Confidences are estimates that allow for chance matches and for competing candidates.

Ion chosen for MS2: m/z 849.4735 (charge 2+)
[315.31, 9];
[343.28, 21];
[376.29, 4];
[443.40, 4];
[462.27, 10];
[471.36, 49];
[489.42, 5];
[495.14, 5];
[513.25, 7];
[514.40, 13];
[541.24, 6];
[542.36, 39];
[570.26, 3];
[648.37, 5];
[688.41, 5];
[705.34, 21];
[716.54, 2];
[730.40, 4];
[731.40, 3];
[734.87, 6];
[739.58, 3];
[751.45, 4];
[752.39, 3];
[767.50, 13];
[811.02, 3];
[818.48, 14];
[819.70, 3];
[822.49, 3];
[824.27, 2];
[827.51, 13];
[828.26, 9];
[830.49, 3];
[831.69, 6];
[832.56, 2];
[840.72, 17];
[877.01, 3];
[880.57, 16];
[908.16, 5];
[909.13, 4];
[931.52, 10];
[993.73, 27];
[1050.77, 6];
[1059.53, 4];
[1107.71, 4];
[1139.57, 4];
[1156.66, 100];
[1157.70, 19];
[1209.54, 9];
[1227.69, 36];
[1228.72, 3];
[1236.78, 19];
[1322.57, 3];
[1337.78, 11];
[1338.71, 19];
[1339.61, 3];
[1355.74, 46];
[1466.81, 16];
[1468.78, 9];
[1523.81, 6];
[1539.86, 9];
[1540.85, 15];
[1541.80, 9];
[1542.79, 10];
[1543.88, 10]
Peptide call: [+229.1629]-IQAPQLLGGETEGR
ID confidence: secure, 99%
Backbone bonds with an ion: 13 of 13
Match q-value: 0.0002
Order taken from the database: none
Fragment assignments:
315.31,a1
343.28,b1
443.40,a2
462.27,y4
471.36,b2
514.40,a3
542.36,b3
648.37,y6
688.41,y7-NH3
705.34,y7
739.58,a5
767.50,b5
818.48,y8
840.72,precursor-H2O++
880.57,b6
931.52,y9
993.73,b7
1050.77,b8
1059.53,y10
1107.71,b9
1139.57,y11-NH3
1156.66,y11
1157.70,y11 13C
1227.69,y12
1228.72,y12 13C
1236.78,b10
1337.78,b11
1338.71,y13-NH3
1339.61,y13-NH3 13C
1355.74,y13
1466.81,b12
1523.81,b13

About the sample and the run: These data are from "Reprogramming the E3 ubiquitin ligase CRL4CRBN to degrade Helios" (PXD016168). The analysed material came from Homo sapiens. Experimental condition: run type: fraction series; strain: Jurkat; material: cells; health: T-cell acute lymphoblastic leukemia cell line; time: 4 hours; tmt channels: vehicle (DMSO) x3, ALV1 1 µM, ALV2 1 µM; fraction: 24. Protease used: trypsin. The measurements used Orbitrap Fusion Lumos as the mass spectrometer and CID for fragmentation. Expect fragment mass errors of up to 0.5 m/z.